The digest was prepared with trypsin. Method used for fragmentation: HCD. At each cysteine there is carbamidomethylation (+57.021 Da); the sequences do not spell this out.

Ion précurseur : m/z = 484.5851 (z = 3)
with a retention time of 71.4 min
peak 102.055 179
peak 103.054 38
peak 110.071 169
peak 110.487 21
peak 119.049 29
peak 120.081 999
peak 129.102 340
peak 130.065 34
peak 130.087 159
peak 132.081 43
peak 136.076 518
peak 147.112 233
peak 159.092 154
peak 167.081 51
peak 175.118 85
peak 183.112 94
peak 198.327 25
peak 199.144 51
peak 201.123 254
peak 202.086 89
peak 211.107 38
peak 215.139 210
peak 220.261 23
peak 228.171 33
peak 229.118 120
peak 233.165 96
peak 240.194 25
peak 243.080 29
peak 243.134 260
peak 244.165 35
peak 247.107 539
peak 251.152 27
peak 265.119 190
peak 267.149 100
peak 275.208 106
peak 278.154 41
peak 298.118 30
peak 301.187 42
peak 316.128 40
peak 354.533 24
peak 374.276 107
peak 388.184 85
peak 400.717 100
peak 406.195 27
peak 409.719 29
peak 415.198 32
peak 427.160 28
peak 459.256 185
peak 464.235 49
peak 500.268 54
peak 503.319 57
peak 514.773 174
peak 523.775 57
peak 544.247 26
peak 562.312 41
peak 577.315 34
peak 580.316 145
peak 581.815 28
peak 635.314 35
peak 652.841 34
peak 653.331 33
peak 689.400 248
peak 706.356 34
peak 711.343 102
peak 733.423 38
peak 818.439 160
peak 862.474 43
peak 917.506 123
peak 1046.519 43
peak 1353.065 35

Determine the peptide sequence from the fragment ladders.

Precursor record: m/z 484.5851 | charge 3+ | neutral mass 1450.733 Da.

y series | from C-terminus | start H2O + H+ (19.018):
y1 147.112: +128.094 = K
y2 275.208: +128.096 = K
y3 374.276: +99.068 = V
y4 503.319: +129.043 = E
y5 689.400: +186.081 = W
y6 818.439: +129.039 = E
y7 917.506: +99.067 = V
Between the last y ion and the whole peptide (MH+): 534.23 = a stretch that the mass alone does not identify

From these steps alone: [534.23]VEWEVKK.

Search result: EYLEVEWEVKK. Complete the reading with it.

Gap 534.23 -> EYLE (534.233)
The peptide's calculated mass is 1450.734 Da.

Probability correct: 0.99
Peak identities: 136.08 [imm(Y)]; 129.10 [y1-H2O]; 689.40 [y5]; 147.11 [y1]; 265.12 [a2]; 459.26 [y7++]; 102.06 [a1]; 514.77 [y8-H2O++]; 818.44 [y6]; 130.09 [y1-NH3]; 159.09 [imm(W)]; 580.32 [y9++]; 917.51 [y7]; 374.28 [y3]; 275.21 [y2]; 400.72 [y6-H2O++]; 388.18 [b3-H2O]; 503.32 [y4]; 523.78 [y8++]; 652.84 [y10-H2O++]; 653.33 [b10++]; 415.20 [int VEW]; 409.72 [y6++]; 406.20 [b3]